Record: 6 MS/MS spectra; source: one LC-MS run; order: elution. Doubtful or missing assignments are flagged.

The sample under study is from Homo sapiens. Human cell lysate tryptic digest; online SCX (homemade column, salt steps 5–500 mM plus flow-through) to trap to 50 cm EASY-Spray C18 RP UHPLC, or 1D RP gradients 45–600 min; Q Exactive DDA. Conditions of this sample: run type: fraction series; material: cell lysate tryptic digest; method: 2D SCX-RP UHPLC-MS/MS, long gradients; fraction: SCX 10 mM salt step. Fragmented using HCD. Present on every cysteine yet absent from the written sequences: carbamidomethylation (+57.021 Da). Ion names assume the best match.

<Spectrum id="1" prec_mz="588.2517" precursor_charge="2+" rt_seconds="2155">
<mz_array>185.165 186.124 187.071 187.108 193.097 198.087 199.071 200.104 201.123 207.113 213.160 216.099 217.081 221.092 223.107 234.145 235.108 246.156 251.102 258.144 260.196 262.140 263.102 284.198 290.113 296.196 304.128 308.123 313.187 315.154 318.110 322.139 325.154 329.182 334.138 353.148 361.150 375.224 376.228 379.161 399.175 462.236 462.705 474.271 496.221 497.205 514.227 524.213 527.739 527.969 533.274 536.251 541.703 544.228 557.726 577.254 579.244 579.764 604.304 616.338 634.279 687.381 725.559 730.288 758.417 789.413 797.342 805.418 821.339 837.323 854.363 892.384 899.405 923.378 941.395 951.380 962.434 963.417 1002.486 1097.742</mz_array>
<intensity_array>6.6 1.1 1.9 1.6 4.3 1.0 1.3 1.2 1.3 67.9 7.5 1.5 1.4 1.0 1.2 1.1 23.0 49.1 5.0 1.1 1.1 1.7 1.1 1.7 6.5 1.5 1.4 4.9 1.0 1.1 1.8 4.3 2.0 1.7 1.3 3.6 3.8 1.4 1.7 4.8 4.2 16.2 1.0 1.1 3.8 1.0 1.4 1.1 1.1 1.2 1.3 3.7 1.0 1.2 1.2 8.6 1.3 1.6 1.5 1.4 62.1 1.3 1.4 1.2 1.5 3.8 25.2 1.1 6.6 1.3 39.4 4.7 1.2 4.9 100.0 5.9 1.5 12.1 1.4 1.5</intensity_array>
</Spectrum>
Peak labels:
  941.395 y9
  207.113 a2
  634.279 y6
  246.156 y2
  854.363 y8
  797.342 y7
  235.108 b2
  577.254 y5
  290.113 internal-YSG-H2O
  251.102 internal-YS
  308.123 internal-YSG
  923.378 y9-H2O
  379.161 b4
  193.097 internal-GY-CO
  322.139 b3
  399.175 y7++
  361.150 b4-H2O
  187.071 internal-DA
  304.128 b3-H2O
  217.081 internal-DT
  579.244 precursor-H2O++
  199.071 internal-DT-H2O
  223.107 internal-YS-CO
  524.213 b5-H2O
  221.092 internal-GY
Proposed sequence: AYSGYGDTDAR 0.99

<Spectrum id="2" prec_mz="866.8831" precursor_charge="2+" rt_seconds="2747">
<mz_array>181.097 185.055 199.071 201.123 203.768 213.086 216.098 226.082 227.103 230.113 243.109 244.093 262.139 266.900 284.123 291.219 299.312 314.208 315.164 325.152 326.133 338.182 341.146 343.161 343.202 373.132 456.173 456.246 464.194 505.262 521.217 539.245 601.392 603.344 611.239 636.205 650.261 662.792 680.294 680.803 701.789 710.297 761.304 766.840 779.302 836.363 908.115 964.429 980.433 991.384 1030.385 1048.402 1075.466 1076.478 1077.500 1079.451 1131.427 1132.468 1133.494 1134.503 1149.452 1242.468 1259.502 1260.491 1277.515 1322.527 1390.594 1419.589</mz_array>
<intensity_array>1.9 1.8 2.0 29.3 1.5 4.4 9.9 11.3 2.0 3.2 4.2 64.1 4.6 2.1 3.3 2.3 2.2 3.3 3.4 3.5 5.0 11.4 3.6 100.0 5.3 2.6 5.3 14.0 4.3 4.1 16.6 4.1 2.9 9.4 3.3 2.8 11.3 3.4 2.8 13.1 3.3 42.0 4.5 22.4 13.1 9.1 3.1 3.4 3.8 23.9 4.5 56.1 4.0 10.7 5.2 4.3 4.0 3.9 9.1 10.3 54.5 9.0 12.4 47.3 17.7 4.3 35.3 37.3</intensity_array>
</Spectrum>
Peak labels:
  343.161 b3
  244.093 b2
  1048.402 y10
  1149.452 y11
  1260.491 y12-NH3
  1390.594 y13
  991.384 y9
  1277.515 y12
  521.217 y5
  456.246 b4
  779.302 y7
  1259.502 y12-H2O
  226.082 b2-H2O
  650.261 y6
  216.098 a2
  326.133 b3-NH3
  262.139 y2
  761.304 y7-H2O
  1030.385 y10-H2O
  213.086 internal-PD
  464.194 y4
  1131.427 y11-H2O
  325.152 b3-H2O
  315.164 a3
  230.113 internal-QT
Proposed sequence: NQ[+0.9840]VIQTGPDEEGSDDK 0.60 or N[+0.9840]QVIQTGPDEEGSDDK 0.35
The site of the modification is ambiguous.

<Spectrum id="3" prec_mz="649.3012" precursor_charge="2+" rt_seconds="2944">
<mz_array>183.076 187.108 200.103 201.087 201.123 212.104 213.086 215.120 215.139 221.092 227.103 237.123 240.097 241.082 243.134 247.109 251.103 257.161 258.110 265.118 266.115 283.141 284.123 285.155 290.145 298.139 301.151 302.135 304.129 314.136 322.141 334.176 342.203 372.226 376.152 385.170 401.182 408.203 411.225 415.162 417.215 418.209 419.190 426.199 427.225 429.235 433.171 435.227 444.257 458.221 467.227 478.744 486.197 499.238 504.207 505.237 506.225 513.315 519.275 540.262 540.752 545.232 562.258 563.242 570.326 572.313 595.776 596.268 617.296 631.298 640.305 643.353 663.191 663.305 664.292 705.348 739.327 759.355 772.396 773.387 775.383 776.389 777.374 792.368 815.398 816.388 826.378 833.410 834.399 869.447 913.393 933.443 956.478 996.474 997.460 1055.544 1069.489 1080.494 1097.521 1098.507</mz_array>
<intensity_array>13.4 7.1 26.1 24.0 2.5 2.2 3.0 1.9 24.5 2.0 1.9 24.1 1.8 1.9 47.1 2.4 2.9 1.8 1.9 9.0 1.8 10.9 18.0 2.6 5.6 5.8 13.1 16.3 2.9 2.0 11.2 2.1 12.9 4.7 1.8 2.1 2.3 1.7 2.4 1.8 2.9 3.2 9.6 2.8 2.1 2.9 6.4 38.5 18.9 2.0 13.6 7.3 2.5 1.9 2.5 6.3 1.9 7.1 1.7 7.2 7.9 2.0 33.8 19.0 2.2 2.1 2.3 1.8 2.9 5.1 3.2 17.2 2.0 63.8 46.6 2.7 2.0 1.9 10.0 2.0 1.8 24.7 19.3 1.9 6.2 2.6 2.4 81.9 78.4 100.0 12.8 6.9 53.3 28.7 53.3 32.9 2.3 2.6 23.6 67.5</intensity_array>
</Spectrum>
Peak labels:
  834.399 y8
  1098.507 y10
  997.460 y9
  664.292 y6
  435.227 internal-TYGL
  200.103 b2
  777.374 y7
  563.242 y5
  284.123 b3-NH3
  183.076 b2-NH3
  301.151 b3
  322.141 internal-TYG
  283.141 b3-H2O
  419.190 y3
  540.752 y10-H2O++
  290.145 y2
  640.305 precursor-H2O++
  304.129 internal-TYG-H2O
  617.296 b6-NH3
  816.388 y8-H2O
  1080.494 y10-H2O
  504.207 b5-NH3
  401.182 y3-H2O
  334.176 internal-YGL
  545.232 y5-H2O
  506.225 y4
  499.238 y9++
Proposed sequence: AQTYGLTGSQ[+0.9840]DR 0.65 or AQ[+0.9840]TYGLTGSQDR 0.25 or AQTYGLTGSQDR selected as M+1 0.10

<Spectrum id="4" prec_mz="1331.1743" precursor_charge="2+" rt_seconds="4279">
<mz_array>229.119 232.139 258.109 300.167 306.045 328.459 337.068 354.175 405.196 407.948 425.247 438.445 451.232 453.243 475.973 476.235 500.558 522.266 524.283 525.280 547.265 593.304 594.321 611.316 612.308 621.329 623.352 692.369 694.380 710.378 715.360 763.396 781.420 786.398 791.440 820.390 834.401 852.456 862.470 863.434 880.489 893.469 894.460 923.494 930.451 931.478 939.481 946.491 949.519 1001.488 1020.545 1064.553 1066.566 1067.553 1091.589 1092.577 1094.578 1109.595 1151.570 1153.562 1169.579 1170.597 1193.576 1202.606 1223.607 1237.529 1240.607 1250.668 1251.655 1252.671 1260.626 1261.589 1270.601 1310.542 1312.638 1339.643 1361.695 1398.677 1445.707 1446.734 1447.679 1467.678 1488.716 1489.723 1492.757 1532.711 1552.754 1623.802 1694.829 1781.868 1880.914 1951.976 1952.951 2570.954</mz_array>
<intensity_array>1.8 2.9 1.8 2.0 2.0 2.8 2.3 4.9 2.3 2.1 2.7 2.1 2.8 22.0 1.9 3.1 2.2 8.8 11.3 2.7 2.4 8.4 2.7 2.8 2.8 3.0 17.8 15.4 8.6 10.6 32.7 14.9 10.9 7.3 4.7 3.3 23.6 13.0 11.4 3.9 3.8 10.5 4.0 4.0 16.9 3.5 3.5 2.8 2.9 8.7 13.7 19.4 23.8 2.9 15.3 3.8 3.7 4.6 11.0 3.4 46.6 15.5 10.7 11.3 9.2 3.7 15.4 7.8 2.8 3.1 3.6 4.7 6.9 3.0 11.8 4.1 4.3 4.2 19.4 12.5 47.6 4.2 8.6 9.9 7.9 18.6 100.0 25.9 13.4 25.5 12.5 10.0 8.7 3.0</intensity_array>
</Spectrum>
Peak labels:
  1552.754 y18
  1169.579 y13
  715.360 y7
  1623.802 y19
  1781.868 y21
  453.243 internal-PAGGAV
  930.451 y10
  1240.607 y14
  692.369 b9-H2O
  1091.589 b14-H2O
  763.396 b10-H2O
  1020.545 b13-H2O
  1694.829 y20
  1880.914 y22
  862.470 b11-H2O
  1202.606 y29++
  1151.570 y13-H2O
  781.420 b10
  710.378 b9
  1951.976 y23
  522.266 b7-H2O
  1001.488 y11
  593.304 b8-H2O
  1492.757 b19
  786.398 y8
  354.175 internal-PAGGA
  1109.595 b14
  1398.677 y16
  880.489 b11
  476.235 y4
  949.519 b12-H2O
  611.316 b8
  547.265 y5
  405.196 y3
Proposed sequence: ASVPAGGAVAVSAAPGSAAPAAGSAPAAAEEK 0.99

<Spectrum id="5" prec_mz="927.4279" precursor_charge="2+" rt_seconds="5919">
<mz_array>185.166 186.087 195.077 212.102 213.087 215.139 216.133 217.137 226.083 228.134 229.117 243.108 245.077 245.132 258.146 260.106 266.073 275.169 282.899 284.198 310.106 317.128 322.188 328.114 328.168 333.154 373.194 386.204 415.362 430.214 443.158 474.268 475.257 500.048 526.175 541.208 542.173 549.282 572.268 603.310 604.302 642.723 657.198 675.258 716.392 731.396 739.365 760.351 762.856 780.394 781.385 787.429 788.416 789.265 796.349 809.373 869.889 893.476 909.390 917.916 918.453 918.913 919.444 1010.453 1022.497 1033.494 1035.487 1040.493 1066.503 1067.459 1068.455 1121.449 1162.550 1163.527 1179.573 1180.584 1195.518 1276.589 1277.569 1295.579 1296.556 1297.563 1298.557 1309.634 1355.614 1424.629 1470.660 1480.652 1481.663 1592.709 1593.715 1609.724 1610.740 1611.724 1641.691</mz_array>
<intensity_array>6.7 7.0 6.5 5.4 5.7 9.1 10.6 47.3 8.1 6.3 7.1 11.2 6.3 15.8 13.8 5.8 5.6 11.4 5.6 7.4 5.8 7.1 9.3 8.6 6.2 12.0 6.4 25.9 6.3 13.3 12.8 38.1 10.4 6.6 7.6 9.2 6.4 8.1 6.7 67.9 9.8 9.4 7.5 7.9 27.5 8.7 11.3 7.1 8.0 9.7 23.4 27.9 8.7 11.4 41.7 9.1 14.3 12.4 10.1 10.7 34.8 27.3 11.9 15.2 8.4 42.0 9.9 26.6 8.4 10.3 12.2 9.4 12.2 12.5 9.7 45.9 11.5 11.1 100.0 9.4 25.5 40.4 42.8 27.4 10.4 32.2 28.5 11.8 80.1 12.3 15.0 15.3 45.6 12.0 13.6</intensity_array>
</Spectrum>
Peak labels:
  1277.569 y11
  1481.663 y13
  603.310 y5
  217.137 a2
  1033.494 y9
  796.349 y14-H2O++
  474.268 y4
  1424.629 y12
  787.429 y7
  716.392 y6
  918.913 precursor-NH3++
  386.204 y3-NH3
  245.132 b2
  1609.724 y14
  1593.715 y14-NH3 isotope
  258.146 y2-NH3
  430.214 b4
  1592.709 y14-NH3
  1162.550 y10
  333.154 internal-QGF
  275.169 y2
  1121.449 b10-NH3
  317.128 internal-MQG
  186.087 internal-QG
  373.194 b3
  245.077 internal-N[+0.9840]E
  260.106 internal-MQ
Proposed sequence: LMQGFN[+0.9840]EDMAIEAQQK 0.99

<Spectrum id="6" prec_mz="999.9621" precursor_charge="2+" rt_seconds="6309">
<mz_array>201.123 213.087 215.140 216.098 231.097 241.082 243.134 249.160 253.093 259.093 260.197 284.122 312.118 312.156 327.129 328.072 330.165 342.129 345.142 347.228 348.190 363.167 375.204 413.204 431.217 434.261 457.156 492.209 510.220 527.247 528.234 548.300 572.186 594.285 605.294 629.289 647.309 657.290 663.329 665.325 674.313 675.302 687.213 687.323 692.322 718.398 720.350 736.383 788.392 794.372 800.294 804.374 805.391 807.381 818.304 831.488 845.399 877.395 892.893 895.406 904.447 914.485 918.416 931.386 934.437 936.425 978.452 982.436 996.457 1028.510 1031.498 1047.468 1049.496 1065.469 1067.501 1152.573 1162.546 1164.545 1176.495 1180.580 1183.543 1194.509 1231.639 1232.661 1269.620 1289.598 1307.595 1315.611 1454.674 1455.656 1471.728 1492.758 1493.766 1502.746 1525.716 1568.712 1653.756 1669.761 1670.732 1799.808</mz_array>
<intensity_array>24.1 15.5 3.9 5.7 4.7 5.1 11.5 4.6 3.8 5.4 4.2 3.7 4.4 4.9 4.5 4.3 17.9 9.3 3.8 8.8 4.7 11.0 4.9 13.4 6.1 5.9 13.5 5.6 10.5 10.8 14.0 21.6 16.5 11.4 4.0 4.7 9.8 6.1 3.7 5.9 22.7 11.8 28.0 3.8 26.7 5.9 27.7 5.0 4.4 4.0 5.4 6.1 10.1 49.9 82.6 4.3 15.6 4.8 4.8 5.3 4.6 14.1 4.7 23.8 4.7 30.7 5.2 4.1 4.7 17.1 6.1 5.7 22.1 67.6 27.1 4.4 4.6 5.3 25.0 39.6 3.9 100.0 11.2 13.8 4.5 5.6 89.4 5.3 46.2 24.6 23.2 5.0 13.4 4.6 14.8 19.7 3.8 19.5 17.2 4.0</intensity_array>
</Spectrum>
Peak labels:
  1194.509 y11
  1307.595 y12
  1065.469 y10
  807.381 y8
  1454.674 y13
  936.425 y9
  720.350 y7
  692.322 b6
  1176.495 y11-H2O
  201.123 b2
  674.313 b6-H2O
  548.300 y5
  1568.712 y14
  1669.761 y15
  330.165 b3
  213.087 internal-ET-H2O
  528.234 b5-NH3
  413.204 b4-H2O
  675.302 b6-NH3
  243.134 internal-LE
  363.167 internal-TNF
  527.247 b5-H2O
  347.228 y3
  431.217 b4
  434.261 y4
  216.098 internal-TN
  492.209 internal-ETNF
  259.093 internal-EE
  241.082 internal-EE-H2O
  375.204 internal-NFL
  312.156 b3-H2O
  918.416 y9-H2O
  231.097 internal-ET
  327.129 internal-ETN-H2O
  260.197 y2
  215.140 internal-LE-CO
  345.142 internal-ETN
  663.329 y6
Proposed sequence: SLETNFLEEESGDNSSLK 0.99